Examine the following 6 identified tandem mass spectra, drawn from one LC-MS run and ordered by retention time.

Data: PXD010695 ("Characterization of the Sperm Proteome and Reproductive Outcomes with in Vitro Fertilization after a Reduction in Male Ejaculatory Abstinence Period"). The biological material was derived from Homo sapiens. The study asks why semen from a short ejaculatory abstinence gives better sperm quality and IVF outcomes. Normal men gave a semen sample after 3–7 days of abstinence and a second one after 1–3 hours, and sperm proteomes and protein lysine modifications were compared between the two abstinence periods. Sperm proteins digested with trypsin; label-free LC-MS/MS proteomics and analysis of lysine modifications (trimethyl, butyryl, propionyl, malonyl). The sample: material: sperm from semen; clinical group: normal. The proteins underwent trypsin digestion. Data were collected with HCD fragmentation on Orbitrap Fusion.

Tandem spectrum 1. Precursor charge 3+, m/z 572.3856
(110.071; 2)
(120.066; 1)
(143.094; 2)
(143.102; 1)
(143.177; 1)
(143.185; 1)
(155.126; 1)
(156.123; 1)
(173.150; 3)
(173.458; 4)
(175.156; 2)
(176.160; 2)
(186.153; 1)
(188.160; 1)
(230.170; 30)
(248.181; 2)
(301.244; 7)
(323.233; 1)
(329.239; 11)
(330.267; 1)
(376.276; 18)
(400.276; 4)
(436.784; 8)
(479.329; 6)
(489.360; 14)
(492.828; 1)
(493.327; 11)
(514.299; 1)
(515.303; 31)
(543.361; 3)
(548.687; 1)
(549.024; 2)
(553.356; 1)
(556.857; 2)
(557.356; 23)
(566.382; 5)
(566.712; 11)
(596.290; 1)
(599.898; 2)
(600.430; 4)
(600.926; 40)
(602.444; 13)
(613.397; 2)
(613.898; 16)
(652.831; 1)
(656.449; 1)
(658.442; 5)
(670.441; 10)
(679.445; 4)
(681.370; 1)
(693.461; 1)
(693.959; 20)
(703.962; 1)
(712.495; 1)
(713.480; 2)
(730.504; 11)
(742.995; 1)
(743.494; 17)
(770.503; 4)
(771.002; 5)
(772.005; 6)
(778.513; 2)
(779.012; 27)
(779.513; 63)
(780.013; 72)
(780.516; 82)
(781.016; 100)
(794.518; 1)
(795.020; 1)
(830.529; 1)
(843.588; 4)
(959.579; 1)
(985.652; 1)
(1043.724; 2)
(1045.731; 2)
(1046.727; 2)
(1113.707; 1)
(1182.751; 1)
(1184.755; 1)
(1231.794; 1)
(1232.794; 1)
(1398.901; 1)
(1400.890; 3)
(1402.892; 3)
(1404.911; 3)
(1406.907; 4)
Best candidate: (tmt)-VADK(tmt)IQLIK(tmt)
Match probability: 0.99
Identified fragments: 600.926 [y6^2+], 515.303 [b3], 230.170 [tag ion], 557.356 [b6^2+], 693.959 [y8^2+], 376.276 [y1], 613.898 [b7^2+], 489.360 [y2], 602.444 [y3], 730.504 [y4], 493.327 [b5^2+], 566.712 [p-NH3^3+], 329.239 [b1], 670.441 [b8^2+], 436.784 [b4^2+], 301.244 [a1], 566.382 [p-H2O^3+], 658.442 [y7^2+], 843.588 [y5], 400.276 [b2], 713.480 [y4-NH3], 712.495 [y4-H2O], 985.652 [b5], 1113.707 [b6]

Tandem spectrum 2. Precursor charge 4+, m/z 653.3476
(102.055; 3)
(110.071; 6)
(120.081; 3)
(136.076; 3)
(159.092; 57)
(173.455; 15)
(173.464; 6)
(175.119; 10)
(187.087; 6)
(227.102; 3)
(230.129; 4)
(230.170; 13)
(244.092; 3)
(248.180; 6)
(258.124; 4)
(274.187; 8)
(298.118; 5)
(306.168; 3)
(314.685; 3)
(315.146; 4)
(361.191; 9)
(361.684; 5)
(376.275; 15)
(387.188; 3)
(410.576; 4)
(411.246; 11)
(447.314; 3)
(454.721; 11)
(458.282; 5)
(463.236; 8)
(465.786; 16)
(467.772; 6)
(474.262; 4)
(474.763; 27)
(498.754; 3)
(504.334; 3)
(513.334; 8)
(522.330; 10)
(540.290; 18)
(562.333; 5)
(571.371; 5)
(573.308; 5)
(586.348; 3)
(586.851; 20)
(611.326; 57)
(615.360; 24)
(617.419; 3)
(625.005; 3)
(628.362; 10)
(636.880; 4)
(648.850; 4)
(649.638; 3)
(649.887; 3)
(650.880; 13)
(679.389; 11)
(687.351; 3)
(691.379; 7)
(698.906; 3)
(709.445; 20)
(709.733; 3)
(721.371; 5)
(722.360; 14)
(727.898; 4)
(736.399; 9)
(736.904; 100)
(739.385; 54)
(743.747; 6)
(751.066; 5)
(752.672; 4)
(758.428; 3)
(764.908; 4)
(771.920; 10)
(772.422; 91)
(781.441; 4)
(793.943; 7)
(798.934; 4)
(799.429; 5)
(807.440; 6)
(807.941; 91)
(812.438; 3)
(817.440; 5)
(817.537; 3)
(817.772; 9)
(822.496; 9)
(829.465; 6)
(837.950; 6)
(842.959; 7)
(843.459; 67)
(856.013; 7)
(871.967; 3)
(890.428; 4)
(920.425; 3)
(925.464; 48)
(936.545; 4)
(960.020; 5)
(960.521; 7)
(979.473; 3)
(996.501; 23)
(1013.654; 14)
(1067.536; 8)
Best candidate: (tmt)-LDK(tmt)DLEGAGDAAAWQAEHVR
Match probability: 0.99
Identified fragments: 736.904 [b10^2+], 807.941 [b12^2+], 772.422 [b11^2+], 843.459 [b13^2+], 611.326 [y5], 159.092 [imm(W)], 739.385 [y6], 925.464 [y7], 615.360 [b7^2+], 996.501 [y8], 586.851 [b6^2+], 540.290 [y4], 465.786 [b4^2+], 722.360 [y6-NH3], 650.880 [b8^2+], 230.170 [tag ion], 411.246 [y3], 679.389 [b9^2+], 454.721 [y7-NH3^2+], 522.330 [b5^2+], 175.119 [y1], 361.191 [y6-H2O^2+], 1067.536 [y9], 274.187 [y2], 463.236 [y7^2+], 110.071 [imm(H)], 721.371 [y6-H2O], 361.684 [y6-NH3^2+], 799.429 [b12-NH3^2+], 458.282 [b2], 648.850 [p-H2O^4+], 258.124 [internal AW], 230.129 [internal AW-CO], 315.146 [internal WQ], 798.934 [b12-H2O^2+], 727.898 [b10-H2O^2+], 979.473 [y8-NH3], 244.092 [internal AGD], 306.168 [y5^2+], 102.055 [imm(E)], 498.754 [y8^2+]

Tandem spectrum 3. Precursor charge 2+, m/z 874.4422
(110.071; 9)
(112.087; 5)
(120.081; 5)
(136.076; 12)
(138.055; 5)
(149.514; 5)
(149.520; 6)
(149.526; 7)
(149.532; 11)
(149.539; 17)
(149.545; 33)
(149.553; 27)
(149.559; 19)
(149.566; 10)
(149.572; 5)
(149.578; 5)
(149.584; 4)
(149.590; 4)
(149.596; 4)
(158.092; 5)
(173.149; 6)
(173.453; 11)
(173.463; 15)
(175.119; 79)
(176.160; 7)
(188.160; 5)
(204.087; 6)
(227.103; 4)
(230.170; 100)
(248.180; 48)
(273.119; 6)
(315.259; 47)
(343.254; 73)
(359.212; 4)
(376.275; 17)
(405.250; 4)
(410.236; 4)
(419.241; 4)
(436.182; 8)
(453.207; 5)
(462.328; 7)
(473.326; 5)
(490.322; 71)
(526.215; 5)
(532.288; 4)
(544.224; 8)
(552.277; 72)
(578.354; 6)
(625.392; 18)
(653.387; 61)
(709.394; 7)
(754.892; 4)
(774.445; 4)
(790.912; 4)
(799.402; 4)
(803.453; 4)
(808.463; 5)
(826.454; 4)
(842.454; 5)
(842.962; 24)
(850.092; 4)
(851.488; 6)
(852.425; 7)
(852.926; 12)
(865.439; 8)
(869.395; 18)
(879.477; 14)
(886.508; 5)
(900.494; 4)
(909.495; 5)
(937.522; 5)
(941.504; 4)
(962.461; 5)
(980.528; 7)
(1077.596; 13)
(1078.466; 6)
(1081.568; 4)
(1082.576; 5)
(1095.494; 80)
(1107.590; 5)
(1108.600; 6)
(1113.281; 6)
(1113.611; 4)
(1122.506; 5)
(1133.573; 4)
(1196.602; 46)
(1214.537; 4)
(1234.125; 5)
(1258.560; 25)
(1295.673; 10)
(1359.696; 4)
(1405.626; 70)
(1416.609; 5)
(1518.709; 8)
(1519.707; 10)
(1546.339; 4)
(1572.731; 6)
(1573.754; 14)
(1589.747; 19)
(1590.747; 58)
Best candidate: (tmt)-IFYPETTDVYDR
Match probability: 0.99
Identified fragments: 230.170 [tag ion], 1095.494 [y9], 175.119 [y1], 343.254 [b1], 552.277 [y4], 490.322 [b2], 1405.626 [y11], 653.387 [b3], 315.259 [a1], 1196.602 [b8], 1258.560 [y10], 625.392 [a3], 869.395 [y7], 1573.754 [b11], 879.477 [b5], 136.076 [imm(Y)], 1295.673 [b9], 436.182 [y3-NH3], 544.224 [internal PETTD], 865.439 [p-H2O^2+], 462.328 [a2], 980.528 [b6], 851.488 [a5], 273.119 [y2-NH3], 1078.466 [y9-NH3], 1082.576 [b7 isotope], 158.092 [y1-NH3], 453.207 [y3], 112.087 [imm(R-NH3)], 120.081 [imm(F)], 1081.568 [b7], 227.103 [internal PE]

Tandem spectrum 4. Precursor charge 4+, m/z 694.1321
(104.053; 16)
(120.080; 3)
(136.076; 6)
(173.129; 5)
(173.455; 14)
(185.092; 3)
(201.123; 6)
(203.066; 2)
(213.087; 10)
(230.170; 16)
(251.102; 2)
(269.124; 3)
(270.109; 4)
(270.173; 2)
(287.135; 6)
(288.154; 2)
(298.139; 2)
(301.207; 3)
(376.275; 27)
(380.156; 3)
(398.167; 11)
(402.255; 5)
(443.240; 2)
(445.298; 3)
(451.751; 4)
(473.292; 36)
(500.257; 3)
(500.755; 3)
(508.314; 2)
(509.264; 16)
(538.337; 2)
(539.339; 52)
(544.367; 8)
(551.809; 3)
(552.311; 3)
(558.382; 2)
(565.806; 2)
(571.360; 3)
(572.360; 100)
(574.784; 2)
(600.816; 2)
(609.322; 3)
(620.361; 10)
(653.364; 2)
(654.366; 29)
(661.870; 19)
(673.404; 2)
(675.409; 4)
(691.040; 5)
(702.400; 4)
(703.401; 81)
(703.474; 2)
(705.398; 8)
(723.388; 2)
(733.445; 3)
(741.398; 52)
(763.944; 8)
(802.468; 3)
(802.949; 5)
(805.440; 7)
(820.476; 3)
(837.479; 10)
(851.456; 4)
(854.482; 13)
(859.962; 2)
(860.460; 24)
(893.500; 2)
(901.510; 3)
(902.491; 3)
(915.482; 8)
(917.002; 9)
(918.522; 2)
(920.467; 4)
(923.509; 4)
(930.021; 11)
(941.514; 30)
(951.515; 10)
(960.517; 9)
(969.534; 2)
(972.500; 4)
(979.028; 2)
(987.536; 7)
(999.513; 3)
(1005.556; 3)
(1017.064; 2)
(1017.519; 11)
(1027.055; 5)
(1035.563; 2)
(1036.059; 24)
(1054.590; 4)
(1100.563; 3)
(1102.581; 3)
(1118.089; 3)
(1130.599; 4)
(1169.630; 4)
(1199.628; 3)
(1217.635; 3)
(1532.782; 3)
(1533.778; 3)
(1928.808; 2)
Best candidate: (tmt)-ATAVMPDGQFK(tmt)DISLSDYK(tmt)
Match probability: 0.99
Identified fragments: 572.360 [b4], 703.401 [b5], 539.339 [y2], 741.398 [y4], 473.292 [b3], 941.514 [y6], 654.366 [y3], 376.275 [y1], 1036.059 [y14^2+], 860.460 [b12^2+], 104.053 [imm(M)], 230.170 [tag ion], 854.482 [y5], 930.021 [y12^2+], 398.167 [internal PDGQ], 213.087 [internal PD], 837.479 [y10^2+], 951.515 [b14-H2O^2+], 620.361 [internal FK(tmt)D], 917.002 [b13^2+], 960.517 [b14^2+], 544.367 [a4], 763.944 [y9^2+], 915.482 [b7], 987.536 [y13^2+], 201.123 [internal IS], 136.076 [imm(Y)], 173.129 [internal IS-CO], 802.949 [b11^2+], 402.255 [b2], 1027.055 [y14-H2O^2+], 691.040 [y14^3+], 923.509 [y6-H2O], 270.109 [internal PDG], 675.409 [a5], 972.500 [b8], 1169.630 [y8], 1054.590 [y7], 851.456 [b12-H2O^2+], 120.080 [imm(F)], 1118.089 [b17^2+], 733.445 [internal FK(tmt)DI], 301.207 [b1], 1199.628 [b18^2+], 901.510 [y11^2+], 902.491 [internal PDGQFK(tmt)], 185.092 [internal PD-CO], 445.298 [a3], 1100.563 [b9], 673.404 [internal K(tmt)DIS], 203.066 [internal SD], 723.388 [y4-H2O], 979.028 [y13-NH3^2+], 288.154 [internal SLS], 1017.064 [b15^2+], 270.173 [y2^2+]

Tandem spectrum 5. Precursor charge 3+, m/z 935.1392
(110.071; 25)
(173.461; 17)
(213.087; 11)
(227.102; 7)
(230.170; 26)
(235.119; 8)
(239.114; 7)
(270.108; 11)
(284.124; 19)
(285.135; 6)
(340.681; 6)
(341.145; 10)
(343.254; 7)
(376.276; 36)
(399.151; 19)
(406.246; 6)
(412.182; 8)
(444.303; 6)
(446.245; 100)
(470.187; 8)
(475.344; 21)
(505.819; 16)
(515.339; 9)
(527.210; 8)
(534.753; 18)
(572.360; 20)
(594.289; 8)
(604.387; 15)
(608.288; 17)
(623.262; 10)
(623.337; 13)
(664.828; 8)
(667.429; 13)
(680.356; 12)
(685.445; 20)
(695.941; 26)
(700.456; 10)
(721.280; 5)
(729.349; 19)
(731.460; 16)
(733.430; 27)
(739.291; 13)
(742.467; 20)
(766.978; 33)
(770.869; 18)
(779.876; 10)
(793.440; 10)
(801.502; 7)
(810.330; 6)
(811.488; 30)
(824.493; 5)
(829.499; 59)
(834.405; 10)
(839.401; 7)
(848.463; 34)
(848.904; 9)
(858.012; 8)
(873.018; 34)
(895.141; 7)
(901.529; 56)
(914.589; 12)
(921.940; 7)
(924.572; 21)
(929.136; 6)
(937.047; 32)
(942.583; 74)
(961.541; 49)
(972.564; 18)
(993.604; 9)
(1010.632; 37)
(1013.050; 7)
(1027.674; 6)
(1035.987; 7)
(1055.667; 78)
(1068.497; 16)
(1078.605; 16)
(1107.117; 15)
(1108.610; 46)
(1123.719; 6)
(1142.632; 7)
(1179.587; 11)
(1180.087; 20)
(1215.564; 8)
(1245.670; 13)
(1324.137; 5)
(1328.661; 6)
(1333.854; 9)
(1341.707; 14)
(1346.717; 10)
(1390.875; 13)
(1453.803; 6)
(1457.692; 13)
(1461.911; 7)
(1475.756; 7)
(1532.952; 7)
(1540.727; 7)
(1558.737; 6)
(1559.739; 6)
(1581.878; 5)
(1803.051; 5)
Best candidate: (tmt)-TDPHLC(cam)DFLETHFLDEEVK(tmt)
Match probability: 0.99
Identified fragments: 446.245 [b2], 961.541 [y6], 1108.610 [y7], 376.276 [y1], 848.463 [y5], 733.430 [y4], 230.170 [tag ion], 110.071 [imm(H)], 475.344 [y2], 1180.087 [y17^2+ isotope], 729.349 [b10^2+], 534.753 [b7^2+], 770.869 [b11-H2O^2+], 608.288 [b8^2+], 1068.497 [b7], 604.387 [y3], 623.337 [y8^2+], 1245.670 [y8], 1457.692 [b10], 680.356 [b4], 1179.587 [y17^2+], 779.876 [b11^2+], 793.440 [b5], 623.262 [internal PHLC(cam)D], 1346.717 [y9], 664.828 [b9^2+], 1215.564 [b8], 921.940 [b13^2+], 1540.727 [b11-H2O], 839.401 [b12-H2O^2+], 1475.756 [y10], 1035.987 [b15^2+], 340.681 [b4^2+], 1559.739 [b11 isotope], 1328.661 [b9], 1558.737 [b11], 929.136 [p-H2O^3+]
Likely also present: (tmt)-LTAGLGSLIPEGDAGPDAAGPDAAGPLLPGRPQVK(tmt), 4+, precursor 935.02. Ions: 444.303 [b2], 515.339 [b3], 572.360 [b4], 685.445 [b5], 700.456 [y4], 742.467 [b6], 829.499 [b7], 942.583 [b8], 1010.632 [y7], 1055.667 [b9], 1123.719 [y8], 1333.854 [y10], 1390.875 [y11], 1453.803 [b13], 1461.911 [y12], 1532.952 [y13], 1581.878 [b15]

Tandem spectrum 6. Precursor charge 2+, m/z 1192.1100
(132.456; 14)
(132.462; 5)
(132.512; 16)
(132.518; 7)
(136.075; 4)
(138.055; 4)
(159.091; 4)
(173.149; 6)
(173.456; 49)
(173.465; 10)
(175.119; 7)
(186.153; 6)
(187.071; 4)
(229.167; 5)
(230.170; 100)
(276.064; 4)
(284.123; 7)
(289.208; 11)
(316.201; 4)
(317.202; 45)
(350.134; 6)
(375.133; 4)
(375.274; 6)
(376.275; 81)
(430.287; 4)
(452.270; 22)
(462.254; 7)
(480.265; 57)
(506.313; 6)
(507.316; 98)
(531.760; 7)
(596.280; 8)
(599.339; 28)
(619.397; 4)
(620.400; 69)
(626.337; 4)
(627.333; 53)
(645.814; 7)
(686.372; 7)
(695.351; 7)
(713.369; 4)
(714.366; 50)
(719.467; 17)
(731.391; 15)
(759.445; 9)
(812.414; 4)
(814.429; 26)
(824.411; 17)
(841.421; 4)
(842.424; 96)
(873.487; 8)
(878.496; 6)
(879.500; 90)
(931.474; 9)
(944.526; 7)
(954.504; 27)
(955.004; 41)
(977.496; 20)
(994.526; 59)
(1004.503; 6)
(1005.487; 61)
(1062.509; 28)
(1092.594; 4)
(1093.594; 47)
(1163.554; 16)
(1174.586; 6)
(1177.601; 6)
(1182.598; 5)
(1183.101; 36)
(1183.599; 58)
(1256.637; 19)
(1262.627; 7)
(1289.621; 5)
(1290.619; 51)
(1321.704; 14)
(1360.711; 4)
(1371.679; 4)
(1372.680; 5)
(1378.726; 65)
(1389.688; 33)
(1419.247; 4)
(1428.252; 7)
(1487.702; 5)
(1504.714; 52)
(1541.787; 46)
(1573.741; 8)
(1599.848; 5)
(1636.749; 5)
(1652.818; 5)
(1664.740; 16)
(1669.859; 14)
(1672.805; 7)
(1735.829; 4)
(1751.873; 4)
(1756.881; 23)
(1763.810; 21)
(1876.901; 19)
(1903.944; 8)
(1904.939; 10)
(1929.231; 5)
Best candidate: (tmt)-SYFSQYGEVVDC(cam)VIMK(tmt)
Match probability: 0.99
Identified fragments: 230.170 [tag ion], 507.316 [y2], 842.424 [b5], 879.500 [y5], 376.275 [y1], 620.400 [y3], 1378.726 [y10], 1005.487 [b6], 994.526 [y6], 1183.599 [p-NH3^2+], 480.265 [b2], 627.333 [b3], 1504.714 [b11], 1290.619 [b9], 714.366 [b4], 1093.594 [y7], 1541.787 [y11], 317.202 [b1], 1183.101 [p-H2O^2+], 1389.688 [b10], 1062.509 [b7], 599.339 [a3], 814.429 [a5], 1756.881 [y13], 452.270 [a2], 1763.810 [b13], 977.496 [y6-NH3], 1876.901 [b14], 719.467 [y4], 824.411 [b5-H2O], 1664.740 [b12], 1321.704 [y9], 1669.859 [y12], 289.208 [a1], 1904.939 [y14 isotope], 1903.944 [y14], 1262.627 [a9], 462.254 [b2-H2O], 686.372 [a4], 350.134 [internal YGE], 1636.749 [a12], 1652.818 [y12-NH3], 1372.680 [b10-H2O isotope], 1371.679 [b10-H2O], 1735.829 [a13], 136.075 [imm(Y)], 375.133 [internal VDC(cam)], 187.071 [internal GE], 276.064 [internal DC(cam)], 1360.711 [y10-H2O]